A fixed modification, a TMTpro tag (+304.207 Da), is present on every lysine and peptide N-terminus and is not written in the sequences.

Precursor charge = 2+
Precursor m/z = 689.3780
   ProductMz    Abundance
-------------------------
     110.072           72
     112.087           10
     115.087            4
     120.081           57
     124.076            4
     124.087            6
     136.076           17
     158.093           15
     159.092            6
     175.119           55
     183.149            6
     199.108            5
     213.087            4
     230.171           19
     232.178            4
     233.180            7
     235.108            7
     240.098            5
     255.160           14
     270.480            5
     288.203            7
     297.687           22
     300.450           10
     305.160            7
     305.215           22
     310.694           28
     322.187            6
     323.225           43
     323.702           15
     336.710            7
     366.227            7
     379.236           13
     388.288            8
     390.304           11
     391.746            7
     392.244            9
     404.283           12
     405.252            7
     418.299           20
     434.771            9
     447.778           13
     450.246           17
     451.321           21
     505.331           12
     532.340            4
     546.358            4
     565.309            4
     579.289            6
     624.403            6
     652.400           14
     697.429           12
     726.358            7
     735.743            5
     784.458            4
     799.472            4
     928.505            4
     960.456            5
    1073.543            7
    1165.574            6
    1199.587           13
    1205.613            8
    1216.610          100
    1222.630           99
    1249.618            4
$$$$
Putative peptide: LSFFEQFR [confident]
Molecular formula: C60[13C]7H97N13[15N]2O16
Calculated monoisotopic mass: 1376.7413 Da
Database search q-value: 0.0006
Taxon: Homo sapiens
Specificity: one end was not made by the enzyme
Peak annotations: immonium R-NH3 (112.087), immonium F (120.081), y1-NH3 (158.093), y1 (175.119), y2-NH3 (305.160), cleaved tag (305.215), y2 (322.187), a1 (390.304), b1 (418.299), y3 (450.246), b2 (505.331), y4 (579.289), a3 (624.403), b3 (652.400), y5 (726.358), b4 (799.472), b5 (928.505), y7 (960.456)

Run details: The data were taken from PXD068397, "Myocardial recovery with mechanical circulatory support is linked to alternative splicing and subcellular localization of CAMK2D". This sample is of Homo sapiens origin. Protein digestion was performed with trypsin. Measurements were performed with Q Exactive HF-X as the instrument. These are deconvoluted peaks, so an ion of higher charge, the precursor included, can appear at its 1+ m/z.